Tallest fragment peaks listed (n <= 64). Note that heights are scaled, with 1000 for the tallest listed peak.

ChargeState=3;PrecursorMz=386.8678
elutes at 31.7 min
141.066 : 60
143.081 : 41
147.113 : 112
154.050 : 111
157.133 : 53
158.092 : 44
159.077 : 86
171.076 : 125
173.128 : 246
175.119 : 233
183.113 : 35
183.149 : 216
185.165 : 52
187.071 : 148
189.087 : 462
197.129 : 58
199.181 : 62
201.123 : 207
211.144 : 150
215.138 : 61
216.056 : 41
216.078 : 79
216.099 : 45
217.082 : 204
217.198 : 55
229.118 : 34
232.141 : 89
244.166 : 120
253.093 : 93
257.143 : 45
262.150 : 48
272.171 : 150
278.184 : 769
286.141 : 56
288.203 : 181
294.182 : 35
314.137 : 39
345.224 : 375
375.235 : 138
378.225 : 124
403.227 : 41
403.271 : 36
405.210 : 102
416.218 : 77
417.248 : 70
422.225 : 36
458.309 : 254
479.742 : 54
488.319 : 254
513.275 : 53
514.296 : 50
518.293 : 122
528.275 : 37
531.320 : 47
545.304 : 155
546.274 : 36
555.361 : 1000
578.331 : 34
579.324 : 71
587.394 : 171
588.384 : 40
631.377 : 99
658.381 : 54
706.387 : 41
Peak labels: y1 +K 147.113, y2 +F 294.182, y5 +GIN 578.331, y6 +Q 706.387, y7^2 +H 422.225, y8^2 +D 479.742, b2 +SL 201.123, b2-H2O 183.113, a2 173.128
Assignment: SLDHQGINFK [60%] / SLDHQAVNFK [10%]
Precursor neutral mass: 1157.582 Da

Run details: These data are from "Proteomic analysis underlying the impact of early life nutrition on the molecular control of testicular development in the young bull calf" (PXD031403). Sample from Bos taurus. The sample: material: testes parenchyma. Protease for the digest: trypsin. Acquisition details: instrument Q Exactive, fragmentation HCD.